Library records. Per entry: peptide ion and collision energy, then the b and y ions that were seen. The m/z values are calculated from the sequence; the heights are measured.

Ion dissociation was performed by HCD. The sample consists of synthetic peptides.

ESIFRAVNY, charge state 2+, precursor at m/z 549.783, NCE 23
[182.081,99] (y1)
[217.082,18] (b2)
[296.124,100] (y2)
[330.166,7] (b3)
[395.193,4] (y3)
[441.745,15] (y7++)
[459.246,23] (b8++)
[466.230,4] (y4)
[485.261,3] (y8++)
[622.331,26] (y5)
[633.336,5] (b5)
[704.373,9] (b6)
[769.399,71] (y6)
[803.441,80] (b7)
[882.483,30] (y7)
[917.484,44] (b8)
[969.515,8] (y8)

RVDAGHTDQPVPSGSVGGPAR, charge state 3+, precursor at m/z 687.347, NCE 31
[318.664,3] (b6++)
[369.188,3] (b7++)
[371.204,3] (b3)
[426.702,17] (b8++)
[442.733,21] (y10++)
[457.252,4] (y5)
[490.731,70] (b9++)
[499.262,2] (b5)
[539.257,34] (b10++)
[556.320,1] (y6)
[588.791,27] (b11++)
[636.321,6] (b6)
[637.318,2] (b12++)
[643.352,2] (y7)
[700.374,5] (y8)
[737.369,1] (b7)
[787.406,7] (y9)
[852.396,11] (b8)
[884.458,100] (y10)
[980.454,14] (b9)
[983.527,4] (y11)
[1080.580,12] (y12)
[1176.576,6] (b11)
[1208.638,1] (y13)

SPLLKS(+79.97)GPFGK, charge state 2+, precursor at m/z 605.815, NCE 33
[147.113,44] (y1)
[185.092,69] (b2)
[204.134,52] (y2)
[298.176,100] (b3)
[351.203,12] (y3)
[411.260,23] (b4)
[448.255,12] (y4)
[505.277,56] (y5)
[539.355,7] (b5)
[562.299,30] (y10++)
[672.275,9] (y6)
[800.370,10] (y7)
[913.454,26] (y8)
[1026.538,16] (y9)

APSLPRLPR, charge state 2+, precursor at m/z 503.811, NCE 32
[169.097,25] (b2)
[175.119,100] (y1)
[256.129,31] (b3)
[272.172,12] (y2)
[319.708,9] (y5++)
[369.213,9] (b4)
[376.250,9] (y6++)
[385.256,15] (y3)
[419.767,15] (y7++)
[468.293,72] (y8++)
[622.367,40] (b6)
[638.410,26] (y5)
[735.451,10] (b7)
[832.504,14] (b8)
[838.526,19] (y7)

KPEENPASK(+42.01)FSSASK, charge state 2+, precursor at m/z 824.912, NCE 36
[147.113,31] (y1)
[226.155,31] (b2)
[234.145,63] (y2)
[305.182,21] (y3)
[355.198,13] (b3)
[392.214,29] (y4)
[479.246,44] (y5)
[484.240,7] (b4)
[526.275,8] (y10++)
[598.283,20] (b5)
[626.314,50] (y6)
[695.336,5] (b6)
[760.865,8] (y14++)
[766.373,20] (b7)
[796.420,8] (y7)
[853.405,20] (b8)
[883.452,41] (y8)
[954.489,18] (y9)
[1023.511,34] (b9)
[1051.542,100] (y10)
[1165.585,17] (y11)
[1170.579,8] (b10)
[1294.627,13] (y12)
[1423.670,18] (y13)
[1520.723,19] (y14)

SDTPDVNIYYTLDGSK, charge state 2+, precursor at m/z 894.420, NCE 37
[147.113,22] (y1)
[203.066,67] (b2)
[234.145,21] (y2)
[291.166,100] (y3)
[304.114,22] (b3)
[406.193,71] (y4)
[519.277,55] (y5)
[620.325,80] (y6)
[783.388,69] (y7)
[946.452,96] (y8)
[1059.536,25] (y9)
[1173.579,37] (y10)
[1272.647,14] (y11)
[1387.674,10] (y12)
[1484.727,6] (y13)